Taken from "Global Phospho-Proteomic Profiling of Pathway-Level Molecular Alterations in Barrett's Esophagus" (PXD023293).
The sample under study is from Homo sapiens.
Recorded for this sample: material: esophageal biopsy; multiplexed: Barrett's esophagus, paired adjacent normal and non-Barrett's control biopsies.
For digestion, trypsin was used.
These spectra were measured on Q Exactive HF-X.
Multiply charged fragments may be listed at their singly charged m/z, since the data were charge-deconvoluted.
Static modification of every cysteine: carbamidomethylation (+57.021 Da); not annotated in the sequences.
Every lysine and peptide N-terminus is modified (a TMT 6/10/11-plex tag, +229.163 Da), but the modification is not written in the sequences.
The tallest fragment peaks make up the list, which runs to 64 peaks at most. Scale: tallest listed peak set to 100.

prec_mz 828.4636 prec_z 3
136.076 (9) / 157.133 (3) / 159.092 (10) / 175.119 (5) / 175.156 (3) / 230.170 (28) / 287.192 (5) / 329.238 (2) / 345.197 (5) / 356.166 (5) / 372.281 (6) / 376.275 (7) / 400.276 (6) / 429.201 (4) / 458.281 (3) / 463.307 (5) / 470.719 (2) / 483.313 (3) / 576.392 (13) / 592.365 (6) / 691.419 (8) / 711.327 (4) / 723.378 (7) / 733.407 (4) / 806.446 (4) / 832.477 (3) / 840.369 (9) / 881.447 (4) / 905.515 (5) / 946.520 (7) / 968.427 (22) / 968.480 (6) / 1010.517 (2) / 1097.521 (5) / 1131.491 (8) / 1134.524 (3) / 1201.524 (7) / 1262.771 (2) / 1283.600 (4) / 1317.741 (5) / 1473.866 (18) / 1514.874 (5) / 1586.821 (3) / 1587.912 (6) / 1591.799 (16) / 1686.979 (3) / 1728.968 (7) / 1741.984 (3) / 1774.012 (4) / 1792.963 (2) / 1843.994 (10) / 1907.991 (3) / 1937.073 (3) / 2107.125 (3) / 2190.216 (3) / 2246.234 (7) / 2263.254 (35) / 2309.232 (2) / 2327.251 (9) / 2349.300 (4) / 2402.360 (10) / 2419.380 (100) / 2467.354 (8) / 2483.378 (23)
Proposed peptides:
* GLM(ox)YSVNPNKVDDLSK | secure, 99%
Modifications: oxidation on M3 | Matched intensity: 37%
Assignments: 136.076 is imm. Y, 230.170 is cleaved tag, 287.192 is b1, 372.281 is a2, 376.275 is y1, 400.276 is b2, 463.307 is y2, 483.313 is b3-CH4SO, 576.392 is y3, 691.419 is y4, 733.407 is b5-CH4SO, 806.446 is y5, 832.477 is b6-CH4SO, 905.515 is y6, 946.520 is b7-CH4SO, 1010.517 is b7, 1262.771 is y7, 1473.866 is y9, 1514.874 is b10-CH4SO, 1587.912 is y10, 1686.979 is y11, 1728.968 is b12-CH4SO, 1774.012 is y12, 1792.963 is b12, 1843.994 is b13-CH4SO, 1907.991 is b13, 1937.073 is y13, 2483.378 is p